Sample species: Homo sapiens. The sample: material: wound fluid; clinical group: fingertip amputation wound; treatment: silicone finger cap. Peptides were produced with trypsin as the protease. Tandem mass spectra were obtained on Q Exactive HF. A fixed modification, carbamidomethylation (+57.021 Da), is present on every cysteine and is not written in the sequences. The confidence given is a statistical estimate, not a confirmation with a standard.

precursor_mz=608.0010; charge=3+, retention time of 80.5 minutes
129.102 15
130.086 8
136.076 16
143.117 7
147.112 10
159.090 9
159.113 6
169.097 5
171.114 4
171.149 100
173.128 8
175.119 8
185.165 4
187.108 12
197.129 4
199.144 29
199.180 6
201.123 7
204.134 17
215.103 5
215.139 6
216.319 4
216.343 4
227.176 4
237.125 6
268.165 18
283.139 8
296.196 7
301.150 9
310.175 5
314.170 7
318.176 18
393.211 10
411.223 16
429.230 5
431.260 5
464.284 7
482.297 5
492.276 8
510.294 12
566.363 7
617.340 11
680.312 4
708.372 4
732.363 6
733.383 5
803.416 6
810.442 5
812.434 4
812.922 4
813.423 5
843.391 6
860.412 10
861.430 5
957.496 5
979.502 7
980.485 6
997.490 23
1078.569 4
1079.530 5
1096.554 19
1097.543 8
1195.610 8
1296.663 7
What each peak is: 129.10 = y1-H2O, 130.09 = y1-NH3, 147.11 = y1, 159.09 = imm(W), 171.15 = a2, 173.13 = int TV-CO, 187.11 = y2-NH3, 197.13 = int LT-H2O, 199.14 = b2, 201.12 = int TV, 204.13 = y2, 215.10 = int VS(fo), 215.14 = int LT, 301.15 = y3-NH3, 314.17 = b3, 318.18 = y3, 429.23 = int S(fo)VLT, 431.26 = y4, 617.34 = y5, 732.36 = y6, 803.42 = y14-H2O 2+, 812.43 = y14 2+, 843.39 = y7-NH3, 860.41 = y7, 997.49 = y8, 1079.53 = y9-NH3, 1096.55 = y9, 1195.61 = y10, 1296.66 = y11
Best match: VVS(fo)VLTVVHQDWLNGK (prob. 75%); else VVSVLT(fo)VVHQDWLNGK (prob. 5%); else something unlisted (prob. 20%)
Protein match: Immunoglobulin heavy constant gamma 2 (IGHG2, P01859)